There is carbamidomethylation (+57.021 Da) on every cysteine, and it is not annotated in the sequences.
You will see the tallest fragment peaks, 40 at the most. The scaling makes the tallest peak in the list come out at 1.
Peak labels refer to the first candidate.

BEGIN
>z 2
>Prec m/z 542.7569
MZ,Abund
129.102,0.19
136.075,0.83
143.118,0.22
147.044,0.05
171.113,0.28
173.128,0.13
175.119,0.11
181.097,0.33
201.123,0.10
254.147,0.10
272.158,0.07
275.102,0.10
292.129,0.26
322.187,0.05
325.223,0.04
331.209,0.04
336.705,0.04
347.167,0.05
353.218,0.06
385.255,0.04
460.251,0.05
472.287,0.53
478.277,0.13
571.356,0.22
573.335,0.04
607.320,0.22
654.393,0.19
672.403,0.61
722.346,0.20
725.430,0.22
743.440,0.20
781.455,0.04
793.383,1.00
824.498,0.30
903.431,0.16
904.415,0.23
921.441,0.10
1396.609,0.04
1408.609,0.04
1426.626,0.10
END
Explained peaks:
175.119: y1
322.187: y2
478.277: y4
607.320: y5
722.346: y6
793.383: y7
921.441: y8
292.129: b2
903.431: y8-H2O
904.415: y8-NH3
275.102: b2-NH3
136.075: immonium Y
Suggested sequence: YQADEGVFR
Probability: 99%
Calculated monoisotopic mass: 1083.4985 Da | Error: +0.7 ppm | Backbone bonds with an ion: 7 of 8 | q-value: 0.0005 | Measured neutral mass: 1083.499 Da | Residues whose order the peaks leave open: G6-V7

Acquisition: The sample derives from Nicotiana benthamiana. The sample: material: leaf nuclear fractions and isolated Cajal bodies; extract: fluorescence-activated sorted nuclei and particles, crosslink reversed; method: label-free, Orbitrap Exploris 480, top20 HCD; pooled peak list. Peptides were produced with trypsin as the protease. The software merged each recognised isotope cluster into one peak at charge 1.